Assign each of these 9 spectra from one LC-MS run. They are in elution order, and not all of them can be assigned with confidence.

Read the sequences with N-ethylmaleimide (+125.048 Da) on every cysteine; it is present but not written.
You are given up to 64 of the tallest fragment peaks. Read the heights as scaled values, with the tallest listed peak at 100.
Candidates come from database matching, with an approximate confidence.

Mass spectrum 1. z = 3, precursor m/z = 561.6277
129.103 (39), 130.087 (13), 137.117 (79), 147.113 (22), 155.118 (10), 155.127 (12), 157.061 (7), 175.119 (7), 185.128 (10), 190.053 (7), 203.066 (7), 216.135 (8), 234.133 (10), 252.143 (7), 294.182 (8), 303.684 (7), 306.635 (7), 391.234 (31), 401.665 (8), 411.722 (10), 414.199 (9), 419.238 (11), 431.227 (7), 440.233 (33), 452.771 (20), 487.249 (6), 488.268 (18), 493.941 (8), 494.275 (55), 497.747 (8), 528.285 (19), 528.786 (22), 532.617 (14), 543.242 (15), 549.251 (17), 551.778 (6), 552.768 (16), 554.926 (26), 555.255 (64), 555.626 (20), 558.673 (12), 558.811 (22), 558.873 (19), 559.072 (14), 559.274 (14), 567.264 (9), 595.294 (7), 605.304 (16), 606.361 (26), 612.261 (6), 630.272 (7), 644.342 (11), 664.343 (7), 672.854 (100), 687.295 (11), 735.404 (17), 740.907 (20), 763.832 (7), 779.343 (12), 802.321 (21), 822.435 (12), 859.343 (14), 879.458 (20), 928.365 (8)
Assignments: 155.127 [y1+]; 452.771 [y7++]; 558.811 [y9++]; 644.342 [y11++]; 672.854 [y12++]; 740.907 [y13++]; 494.275 [y13+++]; 532.617 [y14+++]; 203.066 [b2+]; 567.264 [b6+]; 779.343 [b8+]; 137.117 [y1-H2O+]; 664.343 [y12-NH3++]; 549.251 [b6-H2O+]; 487.249 [b10-H2O++]; 555.626 [prec-H2O+++]
Assignment: SDK(+8.01)GGNPDLVR(+10.01)ENQK(+8.01) - 80%; or none of these - 20%
Precursor neutral mass: 1681.861 Da

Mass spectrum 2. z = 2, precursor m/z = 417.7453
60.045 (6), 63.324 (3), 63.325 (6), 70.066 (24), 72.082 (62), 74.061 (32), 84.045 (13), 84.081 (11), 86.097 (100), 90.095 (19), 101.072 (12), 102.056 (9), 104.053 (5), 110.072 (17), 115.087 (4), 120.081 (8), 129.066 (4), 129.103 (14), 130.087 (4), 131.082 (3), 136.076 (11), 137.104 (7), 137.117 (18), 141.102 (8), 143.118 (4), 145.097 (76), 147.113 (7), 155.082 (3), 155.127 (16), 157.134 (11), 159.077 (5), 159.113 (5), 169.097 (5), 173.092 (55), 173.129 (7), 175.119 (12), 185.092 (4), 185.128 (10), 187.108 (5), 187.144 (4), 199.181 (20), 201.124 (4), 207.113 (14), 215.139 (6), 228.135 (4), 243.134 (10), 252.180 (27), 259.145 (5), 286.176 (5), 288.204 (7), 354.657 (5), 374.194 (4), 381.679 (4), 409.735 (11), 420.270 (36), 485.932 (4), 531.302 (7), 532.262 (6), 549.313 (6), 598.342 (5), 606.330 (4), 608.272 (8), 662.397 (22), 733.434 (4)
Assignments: 155.127 [y1+]; 252.180 [y2+]; 420.270 [y4+]; 549.313 [y5+]; 662.397 [y6+]; 733.434 [y7+]; 173.092 [b2+]; 286.176 [b3+]; 137.117 [y1-H2O+]; 531.302 [y5-H2O+]; 155.082 [b2-H2O+]; 74.061 [a1+]; 145.097 [a2+]; 141.102 [int(PA-CO)]; 157.134 [int(AL-CO)]; 169.097 [int(PA)]; 185.128 [int(AL)]; 215.139 [int(LE-CO)]; 243.134 [int(LE)]; 70.066 [imm. P]; 84.045 [imm. E-H2O]; 86.097 [imm. L/I]; 102.056 [imm. E]
Assignment: TALEPAPK(+8.01) - 99%
Mods: a heavy SILAC label on K8 | Elemental formula: C31[13C]6H63N7[15N]2O12 | Precursor neutral mass: 833.476 Da

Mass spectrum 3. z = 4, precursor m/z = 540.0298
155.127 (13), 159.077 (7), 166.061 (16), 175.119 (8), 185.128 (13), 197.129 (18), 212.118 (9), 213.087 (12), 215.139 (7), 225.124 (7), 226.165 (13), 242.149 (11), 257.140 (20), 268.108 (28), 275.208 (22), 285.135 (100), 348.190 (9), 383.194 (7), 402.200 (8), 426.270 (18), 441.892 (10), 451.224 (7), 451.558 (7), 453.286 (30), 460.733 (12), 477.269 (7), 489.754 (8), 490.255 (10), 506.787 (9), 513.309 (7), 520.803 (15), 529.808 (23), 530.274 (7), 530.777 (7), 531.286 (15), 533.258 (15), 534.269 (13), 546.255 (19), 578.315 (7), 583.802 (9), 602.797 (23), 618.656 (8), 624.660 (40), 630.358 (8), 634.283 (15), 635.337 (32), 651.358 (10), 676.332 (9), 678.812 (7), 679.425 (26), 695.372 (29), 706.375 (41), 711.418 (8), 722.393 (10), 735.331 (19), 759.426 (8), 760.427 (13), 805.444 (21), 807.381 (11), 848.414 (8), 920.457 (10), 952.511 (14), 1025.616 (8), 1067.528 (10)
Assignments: 275.208 [y2+]; 477.269 [y4+]; 578.315 [y5+]; 635.337 [y6+]; 706.375 [y7+]; 805.444 [y8+]; 952.511 [y9+]; 624.660 [y17+++]; 285.135 [b2+]; 546.255 [b9++]; 602.797 [b10++]; 402.200 [b10+++]; 676.332 [b11++]; 451.224 [b11+++]; 257.140 [a2+]; 451.558 [b11+++ M+1]
Assignment: FHPDNSKQHLFVAGTSDKK with an M+1 precursor - 99%
Mods: none | Elemental formula: C96H146N28O29 | Precursor neutral mass: 2156.090 Da (M+1 peak)

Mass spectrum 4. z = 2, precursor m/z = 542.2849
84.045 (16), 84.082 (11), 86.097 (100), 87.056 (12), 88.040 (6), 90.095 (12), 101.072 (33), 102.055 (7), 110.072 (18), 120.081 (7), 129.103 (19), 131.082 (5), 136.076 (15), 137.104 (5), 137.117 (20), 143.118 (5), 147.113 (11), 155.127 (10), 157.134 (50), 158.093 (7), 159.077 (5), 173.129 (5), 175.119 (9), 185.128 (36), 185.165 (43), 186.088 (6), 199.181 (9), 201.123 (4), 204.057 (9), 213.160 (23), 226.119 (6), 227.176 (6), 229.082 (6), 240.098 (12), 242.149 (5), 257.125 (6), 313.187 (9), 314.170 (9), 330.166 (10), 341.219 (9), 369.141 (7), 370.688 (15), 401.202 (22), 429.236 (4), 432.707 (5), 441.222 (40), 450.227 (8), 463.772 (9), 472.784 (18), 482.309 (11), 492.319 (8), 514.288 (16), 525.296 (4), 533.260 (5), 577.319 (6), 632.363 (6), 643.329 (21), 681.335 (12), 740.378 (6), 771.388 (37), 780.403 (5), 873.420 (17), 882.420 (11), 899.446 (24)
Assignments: 314.170 [y2+]; 401.202 [y3+]; 514.288 [y4+]; 643.329 [y5+]; 771.388 [y6+]; 450.227 [y7++]; 185.128 [b2+]; 313.187 [b3+]; 899.446 [b8+]; 441.222 [y7-H2O++]; 882.420 [b8-NH3+]; 157.134 [a2+]; 173.129 [int(LS-CO)]; 201.123 [int(LS)]; 242.149 [int(LQ)]; 257.125 [int(QQ)]; 330.166 [int(ELS)]; 84.045 [imm. E-H2O]; 86.097 [imm. L/I]; 101.072 [imm. Q]; 102.055 [imm. E]
Assignment: ALQQELSER(+10.01) - 90%
Mods: a heavy SILAC label on R9 | Elemental formula: C38[13C]6H76N10[15N]4O17 | Precursor neutral mass: 1082.555 Da

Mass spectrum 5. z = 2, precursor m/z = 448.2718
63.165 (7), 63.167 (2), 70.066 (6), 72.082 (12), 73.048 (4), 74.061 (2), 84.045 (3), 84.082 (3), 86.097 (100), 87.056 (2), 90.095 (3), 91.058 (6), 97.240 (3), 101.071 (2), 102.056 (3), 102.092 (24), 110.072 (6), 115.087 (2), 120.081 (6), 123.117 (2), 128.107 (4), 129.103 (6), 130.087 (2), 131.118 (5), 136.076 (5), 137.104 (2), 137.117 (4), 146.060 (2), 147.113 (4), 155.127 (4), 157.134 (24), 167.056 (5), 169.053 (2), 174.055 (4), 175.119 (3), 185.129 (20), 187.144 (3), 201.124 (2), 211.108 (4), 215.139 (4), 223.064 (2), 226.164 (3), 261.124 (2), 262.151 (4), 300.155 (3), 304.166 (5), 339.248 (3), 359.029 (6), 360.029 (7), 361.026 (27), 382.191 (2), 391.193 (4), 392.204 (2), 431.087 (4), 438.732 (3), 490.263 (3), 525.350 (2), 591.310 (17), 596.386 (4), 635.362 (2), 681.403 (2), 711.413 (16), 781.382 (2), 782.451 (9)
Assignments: 155.127 [y1+]; 226.164 [y2+]; 339.248 [y3+]; 525.350 [y5+]; 596.386 [y6+]; 711.413 [y7+]; 782.451 [y8+]; 185.129 [b2+]; 300.155 [b3+]; 137.117 [y1-H2O+]; 157.134 [a2+]; 72.082 [imm. V]; 86.097 [imm. L/I]
Assignment: LADASVLAK(+8.01) - 99%
Mods: a heavy SILAC label on K9 | Elemental formula: C33[13C]6H70N8[15N]2O13 | Precursor neutral mass: 894.529 Da

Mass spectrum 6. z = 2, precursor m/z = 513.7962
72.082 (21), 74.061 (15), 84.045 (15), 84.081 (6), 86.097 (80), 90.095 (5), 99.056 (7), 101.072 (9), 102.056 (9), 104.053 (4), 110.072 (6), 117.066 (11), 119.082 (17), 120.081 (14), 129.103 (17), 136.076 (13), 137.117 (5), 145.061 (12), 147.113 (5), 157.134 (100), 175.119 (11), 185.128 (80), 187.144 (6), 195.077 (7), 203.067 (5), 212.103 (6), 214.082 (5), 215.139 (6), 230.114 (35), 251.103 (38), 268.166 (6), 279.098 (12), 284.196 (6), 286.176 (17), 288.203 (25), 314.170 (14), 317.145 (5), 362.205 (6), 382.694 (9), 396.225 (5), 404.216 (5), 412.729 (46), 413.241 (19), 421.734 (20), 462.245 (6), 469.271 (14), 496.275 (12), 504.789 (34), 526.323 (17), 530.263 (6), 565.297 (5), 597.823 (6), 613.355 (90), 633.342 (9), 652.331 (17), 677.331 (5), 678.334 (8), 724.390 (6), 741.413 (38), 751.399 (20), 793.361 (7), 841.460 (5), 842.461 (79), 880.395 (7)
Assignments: 314.170 [y2+]; 413.241 [y3+]; 526.323 [y4+]; 613.355 [y5+]; 741.413 [y6+]; 421.734 [y7++]; 185.128 [b2+]; 286.176 [b3+]; 842.461 [b8+]; 724.390 [y6-NH3+]; 362.205 [y6-H2O++]; 412.729 [y7-H2O++]; 469.271 [y8-H2O++]; 268.166 [b3-H2O+]; 396.225 [b4-H2O+]; 157.134 [a2+]; 504.789 [prec-H2O++]; 187.144 [int(LT-CO)]; 212.103 [int(TQ-H2O)]; 215.139 [int(LT)]; 230.114 [int(TQ)]; 317.145 [int(TQS)]; 72.082 [imm. V]; 74.061 [imm. T]; 84.045 [imm. E-H2O]; 86.097 [imm. L/I]; 101.072 [imm. Q]; 102.056 [imm. E]
Assignment: ALTQSLVER(+10.01) - 99%
Mods: a heavy SILAC label on R9 | Elemental formula: C37[13C]6H77N9[15N]4O15 | Precursor neutral mass: 1025.578 Da

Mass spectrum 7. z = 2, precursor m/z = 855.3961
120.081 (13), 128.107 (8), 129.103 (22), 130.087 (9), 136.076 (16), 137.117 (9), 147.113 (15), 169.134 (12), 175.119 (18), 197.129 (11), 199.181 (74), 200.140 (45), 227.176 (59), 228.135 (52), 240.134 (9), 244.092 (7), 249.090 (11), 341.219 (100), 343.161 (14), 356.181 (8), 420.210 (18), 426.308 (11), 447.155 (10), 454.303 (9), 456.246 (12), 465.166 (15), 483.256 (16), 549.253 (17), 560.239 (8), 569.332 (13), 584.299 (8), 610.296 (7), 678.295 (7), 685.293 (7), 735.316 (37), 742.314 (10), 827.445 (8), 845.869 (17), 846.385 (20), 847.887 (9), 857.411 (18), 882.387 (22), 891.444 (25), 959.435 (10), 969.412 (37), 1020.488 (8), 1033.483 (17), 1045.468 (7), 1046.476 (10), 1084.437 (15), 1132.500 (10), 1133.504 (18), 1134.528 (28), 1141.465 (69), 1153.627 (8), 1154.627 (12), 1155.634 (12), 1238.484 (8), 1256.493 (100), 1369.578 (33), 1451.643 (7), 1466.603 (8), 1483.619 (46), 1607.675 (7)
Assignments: 147.113 [y1+]; 420.210 [y4+]; 549.253 [y5+]; 678.295 [y6+]; 735.316 [y7+]; 882.387 [y8+]; 969.412 [y9+]; 1084.437 [y10+]; 1141.465 [y11+]; 1256.493 [y12+]; 1369.578 [y13+]; 685.293 [y13++]; 1483.619 [y14+]; 742.314 [y14++]; 227.176 [b2+]; 341.219 [b3+]; 454.303 [b4+]; 569.332 [b5+]; 129.103 [y1-H2O+]; 130.087 [y1-NH3+]; 1238.484 [y12-H2O+]; 1466.603 [y14-NH3+]; 199.181 [a2+]; 426.308 [a4+]; 846.385 [prec-H2O++]; 200.140 [int(LN-CO)]; 228.135 [int(LN)]; 343.161 [int(NLD)]; 456.246 [int(LNLD)]; 120.081 [imm. F]
Assignment: ILNLDGN(+0.98)SFGEEGSEK - 99%
Mods: deamidation on N7 | Elemental formula: C72H112N18O30 | Precursor neutral mass: 1708.778 Da

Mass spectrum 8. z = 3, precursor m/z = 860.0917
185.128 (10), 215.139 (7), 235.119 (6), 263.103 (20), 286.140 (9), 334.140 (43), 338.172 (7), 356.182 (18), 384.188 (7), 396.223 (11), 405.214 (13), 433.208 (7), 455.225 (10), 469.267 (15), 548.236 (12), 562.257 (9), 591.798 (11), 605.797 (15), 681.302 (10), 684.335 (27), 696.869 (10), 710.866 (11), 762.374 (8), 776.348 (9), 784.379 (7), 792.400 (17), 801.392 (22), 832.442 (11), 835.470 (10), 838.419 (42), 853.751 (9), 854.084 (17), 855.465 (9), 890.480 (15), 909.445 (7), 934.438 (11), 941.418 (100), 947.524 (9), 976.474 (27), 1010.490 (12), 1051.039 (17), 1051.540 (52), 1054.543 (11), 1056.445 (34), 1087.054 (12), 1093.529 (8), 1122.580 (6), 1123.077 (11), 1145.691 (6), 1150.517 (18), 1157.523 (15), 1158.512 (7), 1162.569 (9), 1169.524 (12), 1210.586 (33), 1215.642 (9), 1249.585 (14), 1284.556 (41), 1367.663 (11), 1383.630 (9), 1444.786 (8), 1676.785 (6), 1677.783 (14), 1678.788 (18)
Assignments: 562.257 [y5+]; 338.172 [y6++]; 762.374 [y7+]; 909.445 [y8+]; 455.225 [y8++]; 1010.490 [y9+]; 1157.523 [y10+]; 1367.663 [y12+]; 684.335 [y12++]; 801.392 [y14++]; 792.400 [y20+++]; 976.474 [b8+]; 1210.586 [b10+]; 605.797 [b10++]; 710.866 [b12++]; 784.379 [b13++]; 1093.529 [y10-CH4SO+]; 838.419 [prec-CH4SO+++]; 853.751 [prec-H2O+++]; 854.084 [prec-NH3+++]
Assignment: SDFDILREPHPIM(+15.99)TFSINSADR with an M+1 precursor - 90%
Mods: oxidation on M13 | Elemental formula: C112H173N31O37S | Precursor neutral mass: 2577.253 Da (M+1 peak)

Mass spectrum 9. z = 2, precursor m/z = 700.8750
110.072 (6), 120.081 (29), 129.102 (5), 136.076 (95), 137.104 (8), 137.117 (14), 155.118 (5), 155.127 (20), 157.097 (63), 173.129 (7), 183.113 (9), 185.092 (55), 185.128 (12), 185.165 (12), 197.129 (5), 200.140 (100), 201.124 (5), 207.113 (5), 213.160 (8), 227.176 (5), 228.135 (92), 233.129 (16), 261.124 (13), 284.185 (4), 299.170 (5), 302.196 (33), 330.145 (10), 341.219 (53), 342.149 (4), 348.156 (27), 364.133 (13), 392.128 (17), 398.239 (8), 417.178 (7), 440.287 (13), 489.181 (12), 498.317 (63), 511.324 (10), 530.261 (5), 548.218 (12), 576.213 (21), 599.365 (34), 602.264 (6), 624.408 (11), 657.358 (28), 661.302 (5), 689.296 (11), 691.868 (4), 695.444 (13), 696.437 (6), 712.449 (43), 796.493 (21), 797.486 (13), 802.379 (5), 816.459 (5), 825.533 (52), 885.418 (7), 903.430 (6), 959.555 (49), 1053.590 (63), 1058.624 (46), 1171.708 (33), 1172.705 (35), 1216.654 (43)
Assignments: 155.127 [y1+]; 302.196 [y2+]; 498.317 [y4+]; 599.365 [y5+]; 712.449 [y6+]; 825.533 [y7+]; 1053.590 [y8+]; 1216.654 [y9+]; 657.358 [y10++]; 185.092 [b2+]; 348.156 [b3+]; 576.213 [b4+]; 689.296 [b5+]; 802.379 [b6+]; 903.430 [b7+]; 137.117 [y1-H2O+]; 284.185 [y2-H2O+]; 330.145 [b3-H2O+]; 885.418 [b7-H2O+]; 157.097 [a2+]; 548.218 [a4+]; 661.302 [a5+]; 691.868 [prec-H2O++]; 197.129 [int(PV)]; 227.176 [int(IL)]; 233.129 [int(PY-CO)]; 261.124 [int(PY)]; 342.149 [int(CI)]; 364.133 [int(YC-CO)]; 392.128 [int(YC)]; 489.181 [int(PYC)]; 602.264 [int(PYCI)]; 120.081 [imm. F]; 136.076 [imm. Y]
Assignment: SPYCILTPVFK(+8.01) - 99%
Mods: a heavy SILAC label on K11 | Elemental formula: C61[13C]6H101N11[15N]2O17S | Precursor neutral mass: 1399.735 Da

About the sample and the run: The analysed material came from Drosophila melanogaster. Cleavage enzyme: trypsin. Data were collected with HCD fragmentation on Q Exactive Plus.